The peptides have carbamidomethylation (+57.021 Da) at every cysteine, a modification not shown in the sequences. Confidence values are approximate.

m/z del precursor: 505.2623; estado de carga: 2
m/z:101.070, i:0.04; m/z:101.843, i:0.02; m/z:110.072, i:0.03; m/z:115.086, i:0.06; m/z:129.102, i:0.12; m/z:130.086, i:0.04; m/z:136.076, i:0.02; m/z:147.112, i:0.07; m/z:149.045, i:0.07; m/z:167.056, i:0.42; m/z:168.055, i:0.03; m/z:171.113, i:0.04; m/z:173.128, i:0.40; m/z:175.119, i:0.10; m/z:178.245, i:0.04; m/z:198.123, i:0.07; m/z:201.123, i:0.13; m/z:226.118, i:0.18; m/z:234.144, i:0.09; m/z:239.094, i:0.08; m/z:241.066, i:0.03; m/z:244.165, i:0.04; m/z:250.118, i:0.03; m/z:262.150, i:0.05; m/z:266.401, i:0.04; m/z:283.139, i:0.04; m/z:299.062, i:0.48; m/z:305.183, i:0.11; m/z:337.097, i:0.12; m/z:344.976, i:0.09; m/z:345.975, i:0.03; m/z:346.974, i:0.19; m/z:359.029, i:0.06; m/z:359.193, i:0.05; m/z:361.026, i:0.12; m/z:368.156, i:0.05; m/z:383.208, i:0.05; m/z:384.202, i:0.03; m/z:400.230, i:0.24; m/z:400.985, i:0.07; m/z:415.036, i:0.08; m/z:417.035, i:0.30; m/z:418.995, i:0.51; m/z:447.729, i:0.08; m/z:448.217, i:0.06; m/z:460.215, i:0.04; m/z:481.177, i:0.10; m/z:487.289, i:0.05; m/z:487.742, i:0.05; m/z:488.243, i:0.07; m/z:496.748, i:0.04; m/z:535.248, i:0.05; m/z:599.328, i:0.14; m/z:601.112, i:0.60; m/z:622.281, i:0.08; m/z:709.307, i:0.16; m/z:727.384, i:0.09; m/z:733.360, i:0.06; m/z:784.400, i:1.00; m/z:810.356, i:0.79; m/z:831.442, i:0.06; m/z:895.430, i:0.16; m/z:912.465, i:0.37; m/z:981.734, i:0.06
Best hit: PQGQAQPAGR (0.99)
Precursor error: -0.0 ppm; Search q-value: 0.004; Measured neutral mass: 1008.510 Da; Stretches of unproven order: A5-Q6, P7-G9
Interpreted peaks: {"imm(Q)": 101.070, "y1": 175.119, "a2": 198.123, "b2": 226.118, "b3": 283.139, "y4-17": 383.208, "y4": 400.230, "y9-17^2": 448.217, "prec-17^2": 496.748, "y6": 599.328, "y7": 727.384, "y8": 784.400, "y9-17": 895.430, "y9": 912.465}

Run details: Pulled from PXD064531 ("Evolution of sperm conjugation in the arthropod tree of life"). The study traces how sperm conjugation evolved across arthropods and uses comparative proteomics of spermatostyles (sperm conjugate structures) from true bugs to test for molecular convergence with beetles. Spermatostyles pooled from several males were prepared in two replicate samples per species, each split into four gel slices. Experimental condition: organism: Cuerna striata; material: spermatostyles (pooled from several males); extract: SDS-PAGE gel slice, in-gel tryptic digest; fraction: gel slice 2. Peptides were generated by digestion with trypsin. These spectra were measured on Orbitrap Fusion Lumos.